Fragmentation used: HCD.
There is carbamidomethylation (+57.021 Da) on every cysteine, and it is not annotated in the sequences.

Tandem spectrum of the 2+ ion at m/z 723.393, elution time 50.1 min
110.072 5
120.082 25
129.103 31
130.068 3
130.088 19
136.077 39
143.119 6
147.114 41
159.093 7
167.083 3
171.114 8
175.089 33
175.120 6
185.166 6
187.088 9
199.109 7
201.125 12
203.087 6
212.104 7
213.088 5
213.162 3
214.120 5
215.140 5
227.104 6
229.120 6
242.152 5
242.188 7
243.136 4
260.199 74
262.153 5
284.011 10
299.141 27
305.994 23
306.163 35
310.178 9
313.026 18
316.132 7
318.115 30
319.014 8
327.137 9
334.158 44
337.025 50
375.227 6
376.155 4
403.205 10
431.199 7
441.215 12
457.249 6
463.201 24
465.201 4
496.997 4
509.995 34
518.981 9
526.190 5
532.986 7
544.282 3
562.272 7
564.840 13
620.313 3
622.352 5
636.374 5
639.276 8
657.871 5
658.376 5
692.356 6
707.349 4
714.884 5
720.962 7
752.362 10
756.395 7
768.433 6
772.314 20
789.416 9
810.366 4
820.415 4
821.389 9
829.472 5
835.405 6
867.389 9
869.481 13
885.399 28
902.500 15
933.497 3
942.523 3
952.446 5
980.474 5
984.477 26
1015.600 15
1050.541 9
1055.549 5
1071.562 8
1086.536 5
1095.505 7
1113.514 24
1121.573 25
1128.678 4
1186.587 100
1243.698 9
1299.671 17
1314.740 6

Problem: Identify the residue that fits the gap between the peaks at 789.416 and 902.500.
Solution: They sit 113.084 apart, and that matches leucine or isoleucine (L/I) (residue mass 113.084).

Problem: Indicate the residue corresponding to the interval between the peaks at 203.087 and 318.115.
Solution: Subtraction gives 115.028, which matches the residue mass of aspartate (D) (115.027).

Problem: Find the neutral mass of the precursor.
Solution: 1444.771 Da, where the mass equals 2 times (m/z − 1.00728).

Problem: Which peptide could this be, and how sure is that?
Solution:
  MADILLREEDLK (near certain)

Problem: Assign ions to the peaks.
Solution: y1 at 147.114, y2 at 260.199, y3 at 375.227, y6 at 789.416, y7 at 902.500, y9 at 1128.678, y9^2 at 564.840, y10 at 1243.698, y10^2 at 622.352, y11 at 1314.740, y11^2 at 657.871, b2 at 203.087, b3 at 318.115, b4 at 431.199, b5 at 544.282, b8 at 942.523, b9 at 1071.562, b10 at 1186.587, b11 at 1299.671, y1-H2O at 129.103, y1-NH3 at 130.088, y2-H2O at 242.188, a2 at 175.089, a4 at 403.205, precursor-NH3^2 at 714.884, y11^2+i at 658.376

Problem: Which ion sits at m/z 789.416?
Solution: Peak m/z 789.416 -> y6: the last 6 residues (REEDLK), charge 1+.

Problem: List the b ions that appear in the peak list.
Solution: b2, b3, b4, b5, b8, b9, b10 and b11.

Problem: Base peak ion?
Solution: m/z 1186.587 represents b10, namely the first 10 residues (MADILLREED), charge 1+.

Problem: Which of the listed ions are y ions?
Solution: y1, y2, y3, y6, y7, y9, y10 and y11.